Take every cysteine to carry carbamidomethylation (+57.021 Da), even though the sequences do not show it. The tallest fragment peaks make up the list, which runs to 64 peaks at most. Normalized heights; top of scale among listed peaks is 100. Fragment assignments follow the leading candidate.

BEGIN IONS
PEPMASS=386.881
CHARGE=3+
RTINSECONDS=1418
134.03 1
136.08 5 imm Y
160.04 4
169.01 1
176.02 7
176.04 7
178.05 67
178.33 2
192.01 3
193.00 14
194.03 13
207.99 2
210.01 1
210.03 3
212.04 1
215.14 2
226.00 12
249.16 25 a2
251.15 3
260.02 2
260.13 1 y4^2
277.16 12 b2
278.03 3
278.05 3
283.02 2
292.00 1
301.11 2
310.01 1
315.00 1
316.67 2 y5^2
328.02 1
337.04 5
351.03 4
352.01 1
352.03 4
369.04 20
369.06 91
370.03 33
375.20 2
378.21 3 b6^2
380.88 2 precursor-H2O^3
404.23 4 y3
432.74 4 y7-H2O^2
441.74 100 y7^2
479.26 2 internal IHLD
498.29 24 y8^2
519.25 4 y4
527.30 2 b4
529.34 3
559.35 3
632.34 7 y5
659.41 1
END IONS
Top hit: YLIHLDTQR
Confidence: about even, 50%
Next best: YLLHLDTQR [about even, 50%]
Measured neutral mass: 1157.621 Da

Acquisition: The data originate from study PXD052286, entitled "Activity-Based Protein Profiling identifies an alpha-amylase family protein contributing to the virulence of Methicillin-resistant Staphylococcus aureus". Organism(s): Staphylococcus aureus. Live cells labelled with biotinylated probes (2 µM) or DMSO, lysed in RIPA, streptavidin enrichment, on-bead trypsin digestion, C18 cleanup; nanoLC C18 60 min gradient, Orbitrap Exploris 480 DDA Top20; Proteome Discoverer 2.5. The sample: strain: USA300 JE2; material: cells; medium: tryptic soy agar with 100 mM MgCl2; time: 24 h growth; extract: streptavidin enrichment of probe-labelled proteins. The protease here was trypsin. The peptide ions were fragmented by CID.